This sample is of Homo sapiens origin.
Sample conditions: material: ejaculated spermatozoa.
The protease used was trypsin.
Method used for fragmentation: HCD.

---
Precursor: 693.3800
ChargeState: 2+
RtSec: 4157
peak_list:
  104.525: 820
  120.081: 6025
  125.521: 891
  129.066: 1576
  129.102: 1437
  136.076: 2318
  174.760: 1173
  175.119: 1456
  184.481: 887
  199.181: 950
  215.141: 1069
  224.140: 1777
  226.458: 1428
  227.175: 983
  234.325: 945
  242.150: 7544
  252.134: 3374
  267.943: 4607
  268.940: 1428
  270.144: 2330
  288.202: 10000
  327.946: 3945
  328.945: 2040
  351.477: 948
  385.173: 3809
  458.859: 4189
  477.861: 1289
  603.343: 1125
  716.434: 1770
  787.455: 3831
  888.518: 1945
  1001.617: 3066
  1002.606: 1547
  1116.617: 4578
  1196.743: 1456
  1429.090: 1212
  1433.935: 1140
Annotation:
175.119,y1
288.202,y2
603.343,y5
716.434,y6
787.455,y7
888.518,y8
1001.617,y9
1116.617,y10
270.144,b2
385.173,b3
252.134,b2-H2O
129.066,a1
242.150,a2
199.181,int. II-CO
227.175,int. II
Proposed peptides:
1) [Acetyl]-NIDLTAIISDLR, 90%
Elemental formula: C60H104N16O21 | Theoretical neutral mass: 1384.7562 Da | Backbone bonds with an ion: 8 of 11 | Taxon: Homo sapiens | Residues whose order the peaks leave open: N1-I2, I8-D10